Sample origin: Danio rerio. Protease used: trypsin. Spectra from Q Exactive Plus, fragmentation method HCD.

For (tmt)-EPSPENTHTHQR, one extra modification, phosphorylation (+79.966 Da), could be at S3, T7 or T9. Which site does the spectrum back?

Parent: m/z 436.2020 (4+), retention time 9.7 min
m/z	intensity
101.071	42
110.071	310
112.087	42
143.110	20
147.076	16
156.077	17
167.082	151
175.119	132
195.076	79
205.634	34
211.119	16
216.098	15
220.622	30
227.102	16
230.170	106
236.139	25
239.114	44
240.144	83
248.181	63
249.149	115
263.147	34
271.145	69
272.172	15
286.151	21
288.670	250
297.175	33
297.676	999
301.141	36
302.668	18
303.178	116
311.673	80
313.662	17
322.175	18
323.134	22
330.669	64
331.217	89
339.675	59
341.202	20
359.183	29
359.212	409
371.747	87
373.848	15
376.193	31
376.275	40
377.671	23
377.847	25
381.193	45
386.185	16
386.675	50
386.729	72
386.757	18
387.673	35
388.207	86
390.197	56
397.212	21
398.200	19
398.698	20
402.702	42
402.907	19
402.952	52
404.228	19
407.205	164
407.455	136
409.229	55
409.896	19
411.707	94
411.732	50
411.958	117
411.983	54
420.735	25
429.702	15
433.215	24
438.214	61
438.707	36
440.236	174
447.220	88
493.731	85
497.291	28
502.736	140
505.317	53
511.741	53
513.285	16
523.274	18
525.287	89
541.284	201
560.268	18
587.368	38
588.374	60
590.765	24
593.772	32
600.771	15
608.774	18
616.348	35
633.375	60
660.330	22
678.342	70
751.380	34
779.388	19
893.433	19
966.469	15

Ion evidence (y6 2+ at 390.197, y7 2+ at 447.220 and y8 2+ at 511.741) fits S3, not T7. The fragment evidence, y7 2+ at 447.220, y4 at 541.284 and y5 at 678.342, agrees with S3 but not with T9. Modified at S3: (tmt)-EPS(ph)PENTHTHQR.

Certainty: near certain
What each peak is:
101.071 imm Q
110.071 imm H
112.087 imm R-NH3
175.119 y1
220.622 y3 2+
230.170 cleaved tag
271.145 y4 2+
286.151 y2-NH3
303.178 y2
330.669 y5-H2O 2+
331.217 a1
339.675 y5 2+
359.212 b1
373.848 y9 3+
381.193 y6-H2O 2+
390.197 y6 2+
411.707 precursor-H3PO4 4+
411.958 precursor-H3PO4 4+ isotope
438.214 y7-H2O 2+
438.707 y7-NH3 2+
440.236 y3
447.220 y7 2+
502.736 y8-H2O 2+
511.741 y8 2+
523.274 y4-H2O
525.287 b3-H3PO4
541.284 y4
560.268 y9 2+
660.330 y5-H2O
678.342 y5
751.380 b5-H3PO4
779.388 y6
893.433 y7
966.469 b7-H3PO4